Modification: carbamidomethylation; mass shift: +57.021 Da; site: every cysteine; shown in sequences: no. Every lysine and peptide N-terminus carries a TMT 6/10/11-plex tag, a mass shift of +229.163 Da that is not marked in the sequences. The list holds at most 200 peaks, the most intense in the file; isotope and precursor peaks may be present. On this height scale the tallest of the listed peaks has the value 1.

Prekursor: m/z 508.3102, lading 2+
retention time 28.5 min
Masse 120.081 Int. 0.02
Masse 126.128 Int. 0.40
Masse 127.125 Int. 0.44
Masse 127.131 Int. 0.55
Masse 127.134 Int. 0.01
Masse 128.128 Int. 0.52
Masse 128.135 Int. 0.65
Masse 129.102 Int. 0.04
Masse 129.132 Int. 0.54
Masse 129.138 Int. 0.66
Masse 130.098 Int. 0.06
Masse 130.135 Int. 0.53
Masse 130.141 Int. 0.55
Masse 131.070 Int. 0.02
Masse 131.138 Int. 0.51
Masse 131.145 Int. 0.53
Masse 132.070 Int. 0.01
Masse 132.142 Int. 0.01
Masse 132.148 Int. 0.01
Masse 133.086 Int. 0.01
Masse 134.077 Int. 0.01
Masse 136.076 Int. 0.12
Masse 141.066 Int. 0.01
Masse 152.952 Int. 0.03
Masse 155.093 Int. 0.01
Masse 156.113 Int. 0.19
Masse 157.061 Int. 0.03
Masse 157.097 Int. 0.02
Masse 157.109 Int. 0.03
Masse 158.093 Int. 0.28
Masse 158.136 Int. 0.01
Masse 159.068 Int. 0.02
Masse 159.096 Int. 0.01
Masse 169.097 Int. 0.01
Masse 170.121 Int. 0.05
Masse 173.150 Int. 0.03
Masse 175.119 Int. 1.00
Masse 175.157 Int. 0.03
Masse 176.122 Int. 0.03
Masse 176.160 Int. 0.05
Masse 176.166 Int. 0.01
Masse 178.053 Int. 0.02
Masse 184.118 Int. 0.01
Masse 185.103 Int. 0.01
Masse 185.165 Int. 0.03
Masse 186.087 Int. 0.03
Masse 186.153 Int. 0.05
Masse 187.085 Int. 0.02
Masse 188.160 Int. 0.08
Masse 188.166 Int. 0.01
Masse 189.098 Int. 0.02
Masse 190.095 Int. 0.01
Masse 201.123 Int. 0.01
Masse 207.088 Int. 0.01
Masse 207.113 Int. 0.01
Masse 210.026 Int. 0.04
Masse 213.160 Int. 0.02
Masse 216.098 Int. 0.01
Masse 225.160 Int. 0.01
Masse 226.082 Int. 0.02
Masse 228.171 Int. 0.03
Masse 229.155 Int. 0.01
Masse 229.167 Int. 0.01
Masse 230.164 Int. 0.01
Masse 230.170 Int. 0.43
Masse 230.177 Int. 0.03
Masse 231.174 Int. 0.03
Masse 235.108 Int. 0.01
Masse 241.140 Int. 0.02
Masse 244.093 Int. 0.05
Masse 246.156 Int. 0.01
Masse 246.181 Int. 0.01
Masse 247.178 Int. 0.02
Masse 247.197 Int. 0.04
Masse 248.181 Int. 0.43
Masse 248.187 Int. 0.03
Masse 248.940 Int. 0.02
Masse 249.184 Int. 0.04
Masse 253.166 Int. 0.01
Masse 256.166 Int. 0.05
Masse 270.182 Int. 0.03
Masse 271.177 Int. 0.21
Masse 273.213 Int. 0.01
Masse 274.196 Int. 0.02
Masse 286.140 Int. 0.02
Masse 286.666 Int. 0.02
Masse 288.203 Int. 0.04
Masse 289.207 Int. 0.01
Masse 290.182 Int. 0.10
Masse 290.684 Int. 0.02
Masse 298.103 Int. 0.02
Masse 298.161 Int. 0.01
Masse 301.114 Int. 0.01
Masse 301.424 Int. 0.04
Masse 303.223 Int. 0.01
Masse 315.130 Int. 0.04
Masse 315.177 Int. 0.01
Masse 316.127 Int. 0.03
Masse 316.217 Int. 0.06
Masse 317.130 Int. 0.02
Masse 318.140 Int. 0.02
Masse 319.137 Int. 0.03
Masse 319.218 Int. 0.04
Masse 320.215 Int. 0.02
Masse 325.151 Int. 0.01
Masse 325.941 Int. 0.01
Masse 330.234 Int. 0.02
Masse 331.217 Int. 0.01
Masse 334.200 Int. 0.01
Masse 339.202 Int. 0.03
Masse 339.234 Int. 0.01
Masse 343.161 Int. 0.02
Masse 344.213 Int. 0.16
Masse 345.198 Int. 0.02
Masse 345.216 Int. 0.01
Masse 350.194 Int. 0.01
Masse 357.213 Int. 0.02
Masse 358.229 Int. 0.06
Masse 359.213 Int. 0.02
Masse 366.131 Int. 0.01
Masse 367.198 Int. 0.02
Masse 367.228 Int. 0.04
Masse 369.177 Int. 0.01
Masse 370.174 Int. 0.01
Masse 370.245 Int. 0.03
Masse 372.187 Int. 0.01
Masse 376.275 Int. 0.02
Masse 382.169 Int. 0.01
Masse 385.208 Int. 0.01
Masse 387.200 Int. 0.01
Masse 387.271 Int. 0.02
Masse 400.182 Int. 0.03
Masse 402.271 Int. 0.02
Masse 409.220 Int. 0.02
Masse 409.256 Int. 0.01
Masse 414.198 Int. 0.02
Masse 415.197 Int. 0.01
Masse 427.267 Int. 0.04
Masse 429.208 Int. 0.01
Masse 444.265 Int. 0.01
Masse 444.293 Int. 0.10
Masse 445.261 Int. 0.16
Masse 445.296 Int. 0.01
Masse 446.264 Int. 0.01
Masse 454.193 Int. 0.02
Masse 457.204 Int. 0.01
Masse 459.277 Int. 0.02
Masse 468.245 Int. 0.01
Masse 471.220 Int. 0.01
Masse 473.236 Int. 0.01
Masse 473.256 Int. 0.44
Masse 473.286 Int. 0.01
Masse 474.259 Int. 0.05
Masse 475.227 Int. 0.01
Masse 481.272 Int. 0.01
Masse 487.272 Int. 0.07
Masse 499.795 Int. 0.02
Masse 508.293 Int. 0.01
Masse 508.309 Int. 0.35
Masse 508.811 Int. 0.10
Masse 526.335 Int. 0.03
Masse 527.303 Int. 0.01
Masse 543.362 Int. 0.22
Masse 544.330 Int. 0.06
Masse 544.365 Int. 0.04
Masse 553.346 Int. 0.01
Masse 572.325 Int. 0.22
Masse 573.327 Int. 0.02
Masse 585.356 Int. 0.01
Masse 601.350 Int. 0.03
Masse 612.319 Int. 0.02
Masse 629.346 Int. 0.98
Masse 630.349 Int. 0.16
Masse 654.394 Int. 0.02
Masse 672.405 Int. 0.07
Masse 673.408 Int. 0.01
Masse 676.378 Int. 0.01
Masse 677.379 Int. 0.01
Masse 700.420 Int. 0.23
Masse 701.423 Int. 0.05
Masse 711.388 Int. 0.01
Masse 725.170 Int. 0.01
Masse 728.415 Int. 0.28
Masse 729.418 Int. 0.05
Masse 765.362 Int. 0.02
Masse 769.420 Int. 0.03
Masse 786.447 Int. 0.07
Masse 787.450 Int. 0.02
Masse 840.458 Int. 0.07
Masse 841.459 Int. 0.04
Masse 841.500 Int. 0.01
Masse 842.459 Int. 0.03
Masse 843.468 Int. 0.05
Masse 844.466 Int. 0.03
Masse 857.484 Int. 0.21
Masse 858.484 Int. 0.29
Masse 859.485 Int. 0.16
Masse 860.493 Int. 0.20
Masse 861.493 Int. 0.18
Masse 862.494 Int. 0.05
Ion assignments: 126.128 reporter ion, 127.125 reporter ion, 127.131 reporter ion, 127.134 reporter ion, 128.128 reporter ion, 128.135 reporter ion, 129.102 int. VG-CO, 129.132 reporter ion, 129.138 reporter ion, 130.135 reporter ion, 130.141 reporter ion, 131.138 reporter ion, 131.145 reporter ion, 132.142 reporter ion+i, 132.148 reporter ion+i, 157.097 int. VG, 157.109 y1-H2O, 158.093 y1-NH3, 159.096 y1-NH3+i, 175.119 y1, 176.122 y1+i, 185.165 int. VL-CO, 213.160 int. VL, 230.170 cleaved tag, 231.174 cleaved tag+i, 256.166 int. VGV, 270.182 int. GVL, 271.177 y2-NH3, 286.140 int. EVG, 288.203 y2, 289.207 y2+i, 316.217 a1, 344.213 b1, 345.216 b1+i, 370.245 y3-NH3, 385.208 int. EVGV, 387.271 y3, 427.267 y4-NH3, 444.293 y4, 445.261 a2, 445.296 y4+i, 446.264 a2+i, 473.256 b2, 474.259 b2+i, 499.795 prec-NH3(2+), 508.309 prec(2+), 508.811 prec(2+)+i, 526.335 y5-NH3, 543.362 y5, 544.330 a3, 544.365 y5+i, 572.325 b3, 573.327 b3+i, 601.350 a4, 612.319 b4-NH3, 629.346 b4, 630.349 b4+i, 654.394 y6-H2O, 672.405 y6, 673.408 y6+i, 700.420 a5, 701.423 a5+i, 711.388 b5-NH3, 728.415 b5, 729.418 b5+i, 841.500 b6
Candidate: NEVGVLR
Posterior probability: 0.99
Modified residues: only the fixed ones
Molecular formula: C41[13C]4H79N12[15N]O13
Monoisotopic mass: 1014.6025 Da
Explained intensity: 74%
Backbone bonds with an ion: 6 of 6
Taxon: Mus musculus

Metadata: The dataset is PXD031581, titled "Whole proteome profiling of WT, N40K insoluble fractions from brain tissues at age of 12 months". This sample is of Mus musculus origin. Experimental condition: run type: fraction series; material: hippocampus; time: 12 months of age; extract: RIPA-insoluble fraction (8 M urea, 2% SDS); tmt mix: wild type and N40K transgenic; fraction: 32. The digesting enzyme was trypsin. Fragmentation by HCD; spectra measured on Q Exactive HF.